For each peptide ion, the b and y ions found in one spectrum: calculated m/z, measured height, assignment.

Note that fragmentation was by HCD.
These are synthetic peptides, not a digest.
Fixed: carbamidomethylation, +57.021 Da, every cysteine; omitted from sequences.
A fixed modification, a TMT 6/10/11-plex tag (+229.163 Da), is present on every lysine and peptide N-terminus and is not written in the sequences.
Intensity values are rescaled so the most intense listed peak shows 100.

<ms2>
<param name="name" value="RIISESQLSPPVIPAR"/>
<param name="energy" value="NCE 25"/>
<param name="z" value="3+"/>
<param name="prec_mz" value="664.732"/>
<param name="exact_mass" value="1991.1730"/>
<mz>622.36 375.24 749.47 578.85 836.50 1243.72 522.31 652.41 825.49 414.76 949.58 1043.60 1156.69 326.71 343.21 418.75 670.89 768.95 909.54</mz>
<h>100 71 67 46 29 29 25 21 12 8 8 8 8 4 4 4 4 4 4</h>
<ann>"b9++" "y7++" "y7+" "b8++" "y8+" "b9+" "b7++" "y6+" "b13++" "b5++" "y9+" "b7+" "b8+" "y6++" "y3+" "y8++" "b10++" "b12++" "b15++"</ann>
</ms2>

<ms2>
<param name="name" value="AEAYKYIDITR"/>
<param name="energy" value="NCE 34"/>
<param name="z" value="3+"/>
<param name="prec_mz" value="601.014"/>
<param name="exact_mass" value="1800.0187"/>
<mz>706.89 389.25 175.12 511.31 592.84 430.25 501.29 301.21 686.40 813.96 649.38 763.44 664.35 780.43 504.28 750.92 276.17 569.35 617.36 650.88</mz>
<h>100 68 48 32 20 16 13 12 11 11 10 9 8 8 7 6 4 4 3 3</h>
<ann>"b8++" "y3+" "y1+" "b5++" "b6++" "b2+" "b3+" "b1+" "y9++" "b10++" "b7++" "b9++" "b4+" "y6+" "y4+" "y10++" "y2+" "y7++" "y5+" "y8++"</ann>
</ms2>

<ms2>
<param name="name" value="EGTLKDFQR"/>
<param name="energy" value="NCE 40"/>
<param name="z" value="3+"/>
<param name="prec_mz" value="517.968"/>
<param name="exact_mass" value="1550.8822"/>
<mz>551.83 518.31 450.25 175.12 517.28 494.32 597.35 689.39 359.21 625.36 630.37 416.23 565.27 303.18 461.77</mz>
<h>100 80 66 56 23 20 16 16 13 13 8 6 6 4 3</h>
<ann>"b6++" "y6++" "y3+" "y1+" "b3+" "b5++" "y8++" "b8++" "b1+" "b7++" "b4+" "b2+" "y4+" "y2+" "y5++"</ann>
</ms2>

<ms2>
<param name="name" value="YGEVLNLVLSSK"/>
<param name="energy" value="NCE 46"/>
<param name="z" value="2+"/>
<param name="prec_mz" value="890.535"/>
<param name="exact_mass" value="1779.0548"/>
<mz>579.30 678.37 905.49 393.23 450.26 791.45 550.34 376.28 463.31 663.42 1018.58 762.49 875.58 1117.65</mz>
<h>100 42 39 25 24 24 18 17 15 13 8 5 2 2</h>
<ann>"b3+" "b4+" "b6+" "b1+" "b2+" "b5+" "y3+" "y1+" "y2+" "y4+" "b7+" "y5+" "y6+" "b8+"</ann>
</ms2>

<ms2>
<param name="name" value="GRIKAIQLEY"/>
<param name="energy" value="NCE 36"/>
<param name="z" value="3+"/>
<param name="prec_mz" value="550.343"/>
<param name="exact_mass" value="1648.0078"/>
<mz>613.41 182.08 669.95 734.47 549.38 492.84 222.15 311.12 1097.76 1225.81 443.29</mz>
<h>100 28 26 26 25 9 4 2 2 2 1</h>
<ann>"b7++" "y1+" "b8++" "b9++" "b6++" "b5++" "b2++" "y2+" "b6+" "b7+" "b2+"</ann>
</ms2>

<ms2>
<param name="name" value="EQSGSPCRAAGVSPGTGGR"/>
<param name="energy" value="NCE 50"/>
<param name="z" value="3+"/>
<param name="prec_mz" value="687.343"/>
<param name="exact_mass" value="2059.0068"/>
<mz>631.32 718.36 175.12 359.21 544.28 487.27 574.30 787.41 858.44 929.48 665.82 289.16 447.23 390.21 232.14 566.27 730.38 975.44 272.65 623.31 637.31 715.36 1245.61 943.45</mz>
<h>100 100 80 73 62 47 38 37 37 32 21 20 17 11 10 10 10 10 7 7 5 5 5 4</h>
<ann>"b4+" "b5+" "y1+" "b1+" "y6+" "b2+" "b3+" "y9+" "y10+" "y11+" "b11++" "y3+" "y5+" "y4+" "y2+" "b8++" "y8+" "b7+" "y6++" "y13++" "b10++" "b12++" "y13+" "b18++"</ann>
</ms2>

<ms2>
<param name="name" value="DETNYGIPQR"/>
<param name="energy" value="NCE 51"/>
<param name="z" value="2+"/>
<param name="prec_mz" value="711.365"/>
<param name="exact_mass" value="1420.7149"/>
<mz>689.33 175.12 345.20 474.24 575.29 400.23 852.39 909.42 570.34 303.18 733.40 1077.53 513.31 847.44 948.49</mz>
<h>100 92 88 62 42 40 17 16 6 5 5 4 3 3 2</h>
<ann>"b4+" "y1+" "b1+" "b2+" "b3+" "y3+" "b5+" "b6+" "y5+" "y2+" "y6+" "y9+" "y4+" "y7+" "y8+"</ann>
</ms2>

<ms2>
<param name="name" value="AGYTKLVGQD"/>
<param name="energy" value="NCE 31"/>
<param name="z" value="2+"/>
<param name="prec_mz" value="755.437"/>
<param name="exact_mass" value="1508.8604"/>
<mz>596.38 546.84 688.92 624.89 490.30 301.21 358.23 521.29 1209.67 622.34 888.54 989.58 262.10 319.12 418.19 979.60 1092.68 1152.65 531.28 1191.75</mz>
<h>100 60 59 29 23 20 8 7 7 5 5 4 2 2 2 2 2 2 1 1</h>
<ann>"b7++" "b6++" "b9++" "b8++" "b5++" "b1+" "b2+" "b3+" "y9+" "b4+" "y6+" "y7+" "y2+" "y3+" "y4+" "b5+" "b6+" "y8+" "y5+" "b7+"</ann>
</ms2>

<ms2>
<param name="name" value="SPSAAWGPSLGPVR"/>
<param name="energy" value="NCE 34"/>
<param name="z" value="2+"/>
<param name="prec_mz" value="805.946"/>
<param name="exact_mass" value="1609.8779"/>
<mz>317.20 1294.69 175.12 643.36 782.45 572.32 829.44 968.53 886.46 428.26 725.43 501.29 1039.57 371.24 647.85 541.35 1070.55 1110.61 1183.63 1197.64 1240.65 1436.77 628.38</mz>
<h>100 29 23 22 19 13 12 10 9 8 8 7 7 4 4 3 3 3 3 3 3 2 1</h>
<ann>"b1+" "y13+" "y1+" "b5+" "y8+" "b4+" "b6+" "y9+" "b7+" "y4+" "y7+" "b3+" "y10+" "y3+" "y13++" "y5+" "b9+" "y11+" "b10+" "y12+" "b11+" "b13+" "y6+"</ann>
</ms2>

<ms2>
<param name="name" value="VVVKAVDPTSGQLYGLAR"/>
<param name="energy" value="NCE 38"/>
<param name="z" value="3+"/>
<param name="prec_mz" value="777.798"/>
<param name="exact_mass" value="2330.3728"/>
<mz>585.39 1162.62 329.24 478.34 527.87 442.82 428.31 820.49 175.12 527.38 1002.08 877.03 964.52 1277.65 416.26 579.32 684.44 692.41 756.46 903.01 952.54 1065.57 727.95 987.08 1376.72 1447.75</mz>
<h>100 44 11 11 11 9 8 8 6 5 4 3 3 3 2 2 2 2 2 2 2 2 1 1 1 1</h>
<ann>"b7++" "y11+" "b1+" "b5++" "b6++" "b4++" "b2+" "b12++" "y1+" "b3+" "y17++" "b13++" "y9+" "y12+" "y4+" "y5+" "b9++" "y6+" "b11++" "y15++" "y16++" "y10+" "b10++" "b15++" "y13+" "y14+"</ann>
</ms2>

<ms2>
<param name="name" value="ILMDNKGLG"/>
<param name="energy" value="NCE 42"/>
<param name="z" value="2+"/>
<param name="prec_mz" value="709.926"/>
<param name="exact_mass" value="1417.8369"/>
<mz>343.25 702.41 456.34 717.45 1076.60 587.38 603.40 963.51 832.47 816.45 615.87 672.41</mz>
<h>100 54 51 47 25 22 21 17 16 13 7 3</h>
<ann>"b1+" "b4+" "b2+" "y5+" "y8+" "b3+" "y4+" "y7+" "y6+" "b5+" "b7++" "b8++"</ann>
</ms2>

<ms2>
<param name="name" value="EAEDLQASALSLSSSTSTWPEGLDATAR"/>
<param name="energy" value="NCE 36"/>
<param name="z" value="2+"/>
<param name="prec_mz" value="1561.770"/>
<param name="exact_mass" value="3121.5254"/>
<mz>674.32 915.46 929.47 418.24 986.50 787.40 703.37 1073.53 1144.57 1257.65 359.21 559.29 1115.55 1665.77 1303.63 175.12 1344.68 430.25 1216.60 1404.68 1578.74 1491.71 1865.89 533.27 1778.86 1544.80 1978.97 246.16 347.20 832.42 1457.77 646.35</mz>
<h>100 63 60 53 38 34 31 31 24 21 17 17 17 14 12 11 11 10 9 9 9 8 7 6 6 4 4 3 3 3 3 2</h>
<ann>"b4+" "b6+" "y9+" "y4+" "b7+" "b5+" "y7+" "b8+" "b9+" "b10+" "b1+" "b3+" "y10+" "y16+" "y12+" "y1+" "b11+" "b2+" "y11+" "y13+" "y15+" "y14+" "y18+" "y5+" "y17+" "b13+" "y19+" "y2+" "y3+" "y8+" "b12+" "y6+"</ann>
</ms2>

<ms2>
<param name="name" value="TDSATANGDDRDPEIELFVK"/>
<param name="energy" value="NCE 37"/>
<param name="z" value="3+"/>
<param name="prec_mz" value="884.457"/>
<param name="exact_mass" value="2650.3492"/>
<mz>724.83 376.28 795.44 446.24 1062.49 1203.72 622.41 737.93 475.34 735.50 958.94 864.54 1103.56 604.31 705.36 776.40 1177.52 533.28 667.31 837.87 1015.48 1089.01 331.22 977.62 890.44 1318.75 1024.53 1138.55 894.42 1448.65 947.46 938.49 974.00 1060.05 1106.67 773.35</mz>
<h>100 97 95 77 56 51 50 48 46 39 34 28 27 26 26 23 22 21 21 21 20 20 19 18 15 9 8 8 7 7 6 4 4 3 3 2</h>
<ann>"b12++" "y1+" "y11++" "b2+" "b9+" "y8+" "y3+" "y10++" "y2+" "y4+" "b16++" "y5+" "y18++" "b4+" "b5+" "b6+" "b10+" "b3+" "b11++" "b14++" "b17++" "b18++" "b1+" "y6+" "b7+" "y9+" "y16++" "b19++" "b15++" "b12+" "b8+" "y14++" "y15++" "y17++" "y7+" "b13++"</ann>
</ms2>

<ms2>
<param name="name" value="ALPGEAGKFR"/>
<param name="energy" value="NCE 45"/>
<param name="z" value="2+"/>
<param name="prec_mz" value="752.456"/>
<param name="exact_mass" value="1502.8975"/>
<mz>301.21 414.29 1090.62 175.12 807.50 697.41 993.57 1203.70 322.19 545.81 736.47 936.55 568.37 768.45</mz>
<h>100 23 22 19 10 4 4 4 3 3 3 2 1 1</h>
<ann>"b1+" "b2+" "y8+" "y1+" "y5+" "b5+" "y7+" "y9+" "y2+" "y8++" "y4+" "y6+" "b4+" "b6+"</ann>
</ms2>